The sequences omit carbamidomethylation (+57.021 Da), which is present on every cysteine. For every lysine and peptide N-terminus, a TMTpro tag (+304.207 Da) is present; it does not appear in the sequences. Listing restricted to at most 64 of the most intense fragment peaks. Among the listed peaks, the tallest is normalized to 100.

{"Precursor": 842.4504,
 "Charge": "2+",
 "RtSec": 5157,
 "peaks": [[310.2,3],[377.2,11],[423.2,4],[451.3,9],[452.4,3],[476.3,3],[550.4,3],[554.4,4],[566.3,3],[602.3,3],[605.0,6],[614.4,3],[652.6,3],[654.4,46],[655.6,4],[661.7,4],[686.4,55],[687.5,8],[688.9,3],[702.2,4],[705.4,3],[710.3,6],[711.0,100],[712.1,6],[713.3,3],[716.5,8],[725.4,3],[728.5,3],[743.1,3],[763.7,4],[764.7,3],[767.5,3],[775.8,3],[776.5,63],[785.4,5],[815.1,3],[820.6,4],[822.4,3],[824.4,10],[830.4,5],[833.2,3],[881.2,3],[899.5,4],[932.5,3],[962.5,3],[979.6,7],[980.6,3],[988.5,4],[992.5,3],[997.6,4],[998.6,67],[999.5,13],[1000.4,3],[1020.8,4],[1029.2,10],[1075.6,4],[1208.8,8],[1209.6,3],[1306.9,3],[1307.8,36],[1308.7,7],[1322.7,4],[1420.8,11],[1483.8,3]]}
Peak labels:
998.6,b6
686.4,y6
1307.8,b9
999.5,b6 13C
1420.8,b10
377.2,y3
687.5,y6 13C
1208.8,b8
1308.7,b9 13C
785.4,y7
899.5,b5
476.3,y4
1209.6,b8 13C
Rank 1: TYNTDVPLVLMN
Certainty: 85%
Modified residues: only the fixed ones
Molecular formula: C69[13C]7H123N15[15N]2O23S
Calculated mass: 1682.8874 Da
Precursor mass error: -0.7 ppm
Bonds covered: 5 of 11
Species: Homo sapiens
Neutral mass: 1682.886 Da
Cleavage: one end was not made by the enzyme

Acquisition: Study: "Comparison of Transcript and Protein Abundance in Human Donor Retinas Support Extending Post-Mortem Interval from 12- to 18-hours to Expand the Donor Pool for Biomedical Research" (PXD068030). The sample was taken from Homo sapiens. Conditions of this sample: material: retina (macular punch inferior to fovea); mixed in multiplex: post-mortem interval 12 h and 18 h, 7 donors; fraction: high pH fraction 24% acetonitrile. Proteins were digested with trypsin. MS2 spectra: CID, acquired on Orbitrap Eclipse. The fragment scans are low resolution (about ±0.5 m/z).